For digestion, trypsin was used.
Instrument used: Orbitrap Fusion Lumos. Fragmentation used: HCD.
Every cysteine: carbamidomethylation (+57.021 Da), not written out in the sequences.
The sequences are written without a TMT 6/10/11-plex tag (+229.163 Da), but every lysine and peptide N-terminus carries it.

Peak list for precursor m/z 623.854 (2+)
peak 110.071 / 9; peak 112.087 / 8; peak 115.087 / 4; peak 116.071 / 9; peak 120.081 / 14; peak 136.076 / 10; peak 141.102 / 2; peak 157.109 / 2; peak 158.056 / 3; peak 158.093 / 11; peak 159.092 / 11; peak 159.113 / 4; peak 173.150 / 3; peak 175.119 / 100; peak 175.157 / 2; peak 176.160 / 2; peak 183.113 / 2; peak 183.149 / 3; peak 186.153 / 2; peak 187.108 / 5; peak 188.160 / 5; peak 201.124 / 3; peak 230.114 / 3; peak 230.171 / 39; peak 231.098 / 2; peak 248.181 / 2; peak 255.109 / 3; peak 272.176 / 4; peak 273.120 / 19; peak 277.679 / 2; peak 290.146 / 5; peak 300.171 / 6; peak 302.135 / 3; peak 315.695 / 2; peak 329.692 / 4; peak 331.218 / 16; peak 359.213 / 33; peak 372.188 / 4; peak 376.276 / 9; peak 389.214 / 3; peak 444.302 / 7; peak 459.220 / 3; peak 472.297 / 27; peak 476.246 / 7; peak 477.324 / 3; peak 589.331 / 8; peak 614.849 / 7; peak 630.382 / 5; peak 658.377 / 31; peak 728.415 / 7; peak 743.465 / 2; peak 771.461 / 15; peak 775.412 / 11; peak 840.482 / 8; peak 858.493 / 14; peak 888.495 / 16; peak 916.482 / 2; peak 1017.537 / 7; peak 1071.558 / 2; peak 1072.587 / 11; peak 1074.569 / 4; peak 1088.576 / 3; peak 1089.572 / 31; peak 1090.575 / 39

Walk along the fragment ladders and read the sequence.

Precursor neutral mass is 1245.693 Da (m/z 623.854, charge state 2+).

y series, reading in from the C-terminus, initial value water plus a proton (19.018):
y1 175.119: +156.101 = R
y2 290.146: +115.027 = D
y3 389.214: +99.068 = V
y4 476.246: +87.032 = S
y5 589.331: +113.085 = L/I
y6 775.412: +186.081 = W
y7 888.495: +113.083 = L/I
How far from the last y ion to MH+? 358.21 = E with the terminal +229.16

Here is the b series, read from the N-terminus and starting from a proton (1.007):
b1 359.213: +358.206 = E with the terminal +229.16
b2 472.297: +113.084 = L/I
b3 658.377: +186.080 = W
b4 771.461: +113.084 = L/I
b5 858.493: +87.032 = S
b7 1072.587: +214.094 = tentatively D + V, order unknown
Remainder from the last b ion to MH+ minus water: 156.10 = R

The peptide matched here is ELWLSVDR; its mass is calculated as 1245.692 Da. The ladders do not distinguish L from I.

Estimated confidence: confident, 99%
Ions assigned:
  112.087 R-NH3 immonium
  157.109 y1-H2O
  158.093 y1-NH3
  159.092 W immonium
  159.113 SV-CO internal
  175.119 y1
  183.113 LS-H2O internal
  187.108 SV internal
  201.124 LS internal
  230.114 y4-NH3^2+
  230.171 tag ion
  272.176 LW-CO internal
  273.120 y2-NH3
  290.146 y2
  300.171 LW internal
  302.135 SVD internal
  331.218 a1
  359.213 b1
  372.188 y3-NH3
  389.214 y3
  444.302 a2
  459.220 y4-NH3
  472.297 b2
  476.246 y4
  589.331 y5
  614.849 prec-H2O^2+
  630.382 a3
  658.377 b3
  743.465 a4
  771.461 b4
  775.412 y6
  840.482 b5-H2O
  858.493 b5
  888.495 y7
  1072.587 b7